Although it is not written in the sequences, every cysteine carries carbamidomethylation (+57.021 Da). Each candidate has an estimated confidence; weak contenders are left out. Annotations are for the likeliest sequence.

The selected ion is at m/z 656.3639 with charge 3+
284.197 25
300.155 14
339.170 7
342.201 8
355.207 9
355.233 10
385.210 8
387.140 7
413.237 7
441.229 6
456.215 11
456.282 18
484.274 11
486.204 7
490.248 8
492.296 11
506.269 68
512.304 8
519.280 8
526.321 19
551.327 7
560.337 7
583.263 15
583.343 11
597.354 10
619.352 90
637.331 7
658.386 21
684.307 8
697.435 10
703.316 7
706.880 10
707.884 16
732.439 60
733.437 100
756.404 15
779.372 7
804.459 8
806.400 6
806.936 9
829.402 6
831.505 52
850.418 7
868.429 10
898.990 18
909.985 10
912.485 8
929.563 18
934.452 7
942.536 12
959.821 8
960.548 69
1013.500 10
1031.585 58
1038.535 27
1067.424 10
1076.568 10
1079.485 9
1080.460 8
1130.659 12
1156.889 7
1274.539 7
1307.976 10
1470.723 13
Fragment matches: b4 (355.233) | b5 (456.282) | y4 (492.296) | internal PHAYN (583.263) | y12^2+ (707.884) | y6 (733.437) | y13^2+ (756.404) | y14^2+ (806.936) | y16^2+ (898.990) | y8 (929.563) | b10 (1038.535)
Sequence: GIALTPHAYNPVIQGLFR
Est. probability: 0.90
Mods: none; Chemical formula: C92H143N25O23; Mass error: -4.6 ppm; Intensity explained: 23%

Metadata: The sample was sourced from Arabidopsis thaliana. Proteolytic enzyme: trypsin. Source instrument: maXis.